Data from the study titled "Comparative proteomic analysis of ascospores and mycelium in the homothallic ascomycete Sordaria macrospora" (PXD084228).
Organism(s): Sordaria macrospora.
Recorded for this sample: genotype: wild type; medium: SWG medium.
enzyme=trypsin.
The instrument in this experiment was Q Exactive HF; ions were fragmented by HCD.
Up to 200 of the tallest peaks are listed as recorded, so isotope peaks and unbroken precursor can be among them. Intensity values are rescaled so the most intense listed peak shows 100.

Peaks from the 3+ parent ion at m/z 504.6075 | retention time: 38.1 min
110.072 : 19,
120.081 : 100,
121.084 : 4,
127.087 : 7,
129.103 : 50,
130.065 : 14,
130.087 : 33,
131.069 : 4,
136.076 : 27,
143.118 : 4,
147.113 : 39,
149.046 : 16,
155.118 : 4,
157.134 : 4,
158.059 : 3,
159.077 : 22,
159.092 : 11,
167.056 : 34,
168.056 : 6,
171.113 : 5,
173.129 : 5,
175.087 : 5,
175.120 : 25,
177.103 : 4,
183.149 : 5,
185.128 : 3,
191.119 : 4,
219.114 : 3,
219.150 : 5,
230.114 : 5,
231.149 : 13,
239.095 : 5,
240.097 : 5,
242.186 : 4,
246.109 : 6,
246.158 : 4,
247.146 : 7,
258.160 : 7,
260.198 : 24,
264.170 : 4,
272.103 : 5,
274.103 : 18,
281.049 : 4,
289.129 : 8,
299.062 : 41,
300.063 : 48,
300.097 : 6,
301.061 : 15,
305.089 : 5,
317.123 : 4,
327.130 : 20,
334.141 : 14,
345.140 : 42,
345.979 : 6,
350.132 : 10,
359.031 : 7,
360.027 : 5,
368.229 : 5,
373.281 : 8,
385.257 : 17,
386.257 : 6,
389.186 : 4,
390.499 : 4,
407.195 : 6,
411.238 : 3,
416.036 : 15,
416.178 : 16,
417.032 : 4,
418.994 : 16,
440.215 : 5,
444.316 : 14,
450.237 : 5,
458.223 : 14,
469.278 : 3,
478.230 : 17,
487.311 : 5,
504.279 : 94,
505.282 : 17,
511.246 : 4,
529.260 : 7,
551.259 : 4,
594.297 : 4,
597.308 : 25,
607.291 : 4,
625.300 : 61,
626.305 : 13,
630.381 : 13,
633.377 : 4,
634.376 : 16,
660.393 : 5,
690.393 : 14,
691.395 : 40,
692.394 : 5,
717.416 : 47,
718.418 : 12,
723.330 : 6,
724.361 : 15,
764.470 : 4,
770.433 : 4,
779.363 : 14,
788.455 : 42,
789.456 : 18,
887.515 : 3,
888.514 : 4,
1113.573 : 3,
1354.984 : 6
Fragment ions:
- 147.11: y1
- 260.20: y2
- 373.28: y3
- 444.32: y4
- 630.38: y5
- 717.42: y6
- 788.46: y7
- 887.52: y8
- 407.20: b3
- 478.23: b4
- 625.30: b5
- 724.36: b6
- 129.10: y1-H2O
- 130.09: y1-NH3
- 242.19: y2-H2O
- 770.43: y7-H2O
- 389.19: b3-H2O
- 607.29: b5-H2O
- 264.17: a2
- 450.24: a4
- 597.31: a5
- 327.13: internal-ASE[Carbamidomethyl]-H2O
- 334.14: internal-DAF
- 345.14: internal-ASE[Carbamidomethyl]
- 416.18: internal-ASE[Carbamidomethyl]A
- 458.22: internal-SE[Carbamidomethyl]AL
- 120.08: immonium F
- 136.08: immonium Y
- 121.08: immonium F iso1
- 626.31: b5 iso1
- 718.42: y6 iso1
- 789.46: y7 iso1
Match: KYDAFVASE[Carbamidomethyl]ALIK (confidence 90%)
PTMs: carbamidomethylation on E9; Formula: C70H110N16O21; Calculated mass: 1510.8031 Da; Precursor error: -1.6 ppm; Matched intensity: 47%; Source protein: Ribosomal protein (SMACR_06705, A0A8S8ZX73); Location: 106-118; Protein's organism: Sordaria macrospora; Neutral mass: 1510.801 Da; Residues whose order the peaks leave open: K1-D3